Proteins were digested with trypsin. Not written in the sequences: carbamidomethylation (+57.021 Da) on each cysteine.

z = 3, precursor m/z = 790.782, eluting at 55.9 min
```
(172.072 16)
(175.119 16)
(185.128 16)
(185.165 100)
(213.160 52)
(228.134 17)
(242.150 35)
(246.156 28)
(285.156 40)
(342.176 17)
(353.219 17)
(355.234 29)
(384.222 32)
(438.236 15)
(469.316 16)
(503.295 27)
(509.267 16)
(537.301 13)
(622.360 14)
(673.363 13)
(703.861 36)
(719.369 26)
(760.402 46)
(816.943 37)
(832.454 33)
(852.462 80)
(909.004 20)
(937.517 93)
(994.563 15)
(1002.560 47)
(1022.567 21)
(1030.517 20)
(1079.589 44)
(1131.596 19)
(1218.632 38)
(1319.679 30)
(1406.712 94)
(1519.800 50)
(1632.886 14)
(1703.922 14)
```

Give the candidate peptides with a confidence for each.
VLNGLGIAIISTSEGLLTDKEAR
Conf.: firm, 99%
Runners-up: -

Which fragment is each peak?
{"NG internal": 172.072, "y1": 175.119, "IA internal": 185.128, "a2": 185.165, "b2": 213.160, "LN internal": 228.134, "GIA internal": 242.150, "y2": 246.156, "LNG internal": 285.156, "NGLG internal": 342.176, "LGIA internal": 355.234, "b4": 384.222, "y4": 503.295, "b6-NH3": 537.301, "y13++": 703.861, "y6": 719.369, "y14++": 760.402, "y15++": 816.943, "y7": 832.454, "y16++": 852.462, "y17++": 909.004, "y18++": 937.517, "y9": 1002.560, "y20++": 1022.567, "y21++": 1079.589, "y10": 1131.596, "y11": 1218.632, "y12": 1319.679, "y13": 1406.712, "y14": 1519.800, "y15": 1632.886, "y16": 1703.922}

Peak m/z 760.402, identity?
The peak at m/z 760.402 is assigned to y14++, which represents the last 14 residues (ISTSEGLLTDKEAR), charge 2+.

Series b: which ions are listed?
b2 and b4.

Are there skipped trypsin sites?
Count: 1. Location: after K20.

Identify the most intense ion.
m/z 185.165 is a2: the first 2 residues (VL), charge 1+, minus CO.